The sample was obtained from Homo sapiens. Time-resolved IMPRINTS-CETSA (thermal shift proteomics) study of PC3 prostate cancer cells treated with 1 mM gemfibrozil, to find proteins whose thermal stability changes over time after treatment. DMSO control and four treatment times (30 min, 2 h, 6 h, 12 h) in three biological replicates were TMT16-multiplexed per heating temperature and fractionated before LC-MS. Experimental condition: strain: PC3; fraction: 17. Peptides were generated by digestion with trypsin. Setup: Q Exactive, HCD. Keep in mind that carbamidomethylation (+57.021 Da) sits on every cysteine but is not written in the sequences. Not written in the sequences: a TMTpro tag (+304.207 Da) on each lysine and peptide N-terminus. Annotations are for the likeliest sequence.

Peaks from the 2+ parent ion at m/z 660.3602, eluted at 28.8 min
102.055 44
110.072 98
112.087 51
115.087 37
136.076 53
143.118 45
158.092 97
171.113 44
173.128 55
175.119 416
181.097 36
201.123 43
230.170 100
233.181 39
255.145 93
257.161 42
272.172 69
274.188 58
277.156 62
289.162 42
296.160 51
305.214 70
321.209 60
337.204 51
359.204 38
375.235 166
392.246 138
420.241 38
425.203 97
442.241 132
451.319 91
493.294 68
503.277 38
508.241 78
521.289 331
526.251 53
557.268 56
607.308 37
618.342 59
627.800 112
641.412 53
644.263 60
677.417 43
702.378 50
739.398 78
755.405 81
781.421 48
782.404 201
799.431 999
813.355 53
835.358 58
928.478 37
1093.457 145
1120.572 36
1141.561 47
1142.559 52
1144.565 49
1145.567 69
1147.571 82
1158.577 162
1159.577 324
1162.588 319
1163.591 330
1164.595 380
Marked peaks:
ion	m/z
y7	799.431
y1	175.119
b2	521.289
y7-NH3	782.404
y3	375.235
b1	392.246
internal EPPT	425.203
y1-NH3	158.092
intact tag	305.214
a2	493.294
b3	618.342
y2	274.188
internal PPTET	526.251
immonium R-NH3	112.087
internal PPT	296.160
y6	702.378
y7-H2O	781.421
immonium E	102.055
y2-NH3	257.161
b2-H2O	503.277
y8	928.478
Leading candidate: SEPPTETVR [0.99]
Chemical formula: C50[13C]7H95N13[15N]2O20; Precursor mass error: +0.4 ppm; Share of listed intensity explained: 44%; Bonds covered: 6 of 8; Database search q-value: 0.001; Cleavage: one end was not made by the enzyme; Residues the ladder does not order: P4-E6